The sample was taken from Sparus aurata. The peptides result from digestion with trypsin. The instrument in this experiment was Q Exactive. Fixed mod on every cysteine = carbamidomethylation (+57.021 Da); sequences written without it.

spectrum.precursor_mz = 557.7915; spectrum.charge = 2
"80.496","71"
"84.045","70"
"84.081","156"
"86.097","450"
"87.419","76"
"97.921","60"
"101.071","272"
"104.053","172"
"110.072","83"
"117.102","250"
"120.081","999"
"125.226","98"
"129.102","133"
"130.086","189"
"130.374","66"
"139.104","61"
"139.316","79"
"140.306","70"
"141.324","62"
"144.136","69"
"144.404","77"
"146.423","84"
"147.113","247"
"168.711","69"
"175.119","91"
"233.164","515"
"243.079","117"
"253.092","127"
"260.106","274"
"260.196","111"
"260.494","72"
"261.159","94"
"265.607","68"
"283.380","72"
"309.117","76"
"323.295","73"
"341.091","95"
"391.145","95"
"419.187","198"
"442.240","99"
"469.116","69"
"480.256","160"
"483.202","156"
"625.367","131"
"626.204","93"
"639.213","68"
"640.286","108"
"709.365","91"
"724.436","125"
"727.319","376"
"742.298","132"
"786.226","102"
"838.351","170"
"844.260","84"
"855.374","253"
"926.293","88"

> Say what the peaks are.
y1 147.113, y2 260.196, y5 625.367, y6 724.436, b2 260.106, b3 391.145, b6 742.298, b7 855.374, y1-H2O 129.102, y1-NH3 130.086, b7-H2O²⁺ 419.187, int MVHD 483.202, imm(K-NH3) 84.081, imm(L/I) 86.097, imm(M) 104.053, imm(H) 110.072

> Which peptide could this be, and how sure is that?
VCMVHDILK, 0.99